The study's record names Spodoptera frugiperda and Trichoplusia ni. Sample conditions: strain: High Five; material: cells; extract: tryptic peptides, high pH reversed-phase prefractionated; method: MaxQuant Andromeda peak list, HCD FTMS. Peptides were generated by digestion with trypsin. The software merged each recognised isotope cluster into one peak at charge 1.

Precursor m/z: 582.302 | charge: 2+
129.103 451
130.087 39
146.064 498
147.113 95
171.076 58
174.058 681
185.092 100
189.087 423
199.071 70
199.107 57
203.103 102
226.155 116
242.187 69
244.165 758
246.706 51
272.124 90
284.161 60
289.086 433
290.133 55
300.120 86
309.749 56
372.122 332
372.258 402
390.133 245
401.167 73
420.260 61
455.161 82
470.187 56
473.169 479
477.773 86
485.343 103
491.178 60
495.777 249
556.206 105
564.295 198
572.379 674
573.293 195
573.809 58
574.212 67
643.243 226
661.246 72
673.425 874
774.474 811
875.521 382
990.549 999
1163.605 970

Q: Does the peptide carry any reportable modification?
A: Yes. Reportable: acetylation on the N-terminus.

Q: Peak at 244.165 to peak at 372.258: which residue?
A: Observed difference: 128.093. Matching residue: lysine (K). Residue mass: 128.095.

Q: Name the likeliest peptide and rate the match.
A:
* [+42.0106]-MDTTTSIKPK (0.99)

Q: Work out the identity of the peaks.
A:
- y1, 147.11
- y2, 244.17
- y3, 372.26
- y4, 485.34
- y5, 572.38
- y6, 673.43
- y7, 774.47
- y8, 875.52
- y9, 990.55
- y9(2+), 495.78
- b1, 174.06
- b2, 289.09
- b3, 390.13
- b4, 491.18
- y1-H2O, 129.10
- y1-NH3, 130.09
- y2-H2O, 226.16
- b3-H2O, 372.12
- b4-H2O, 473.17
- b5-H2O, 574.21
- b6-H2O, 661.25
- a1, 146.06
- precursor-H2O(2+), 573.29
- precursor, 1163.61
- internal-TS-H2O, 171.08
- internal-TT-H2O, 185.09
- internal-TS, 189.09
- internal-TT, 203.10
- internal-IK, 242.19
- internal-TTS-H2O, 272.12
- internal-TTS, 290.13

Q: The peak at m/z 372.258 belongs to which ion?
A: m/z 372.258 is assigned as y3, that is, the last 3 residues (KPK), charge 1+.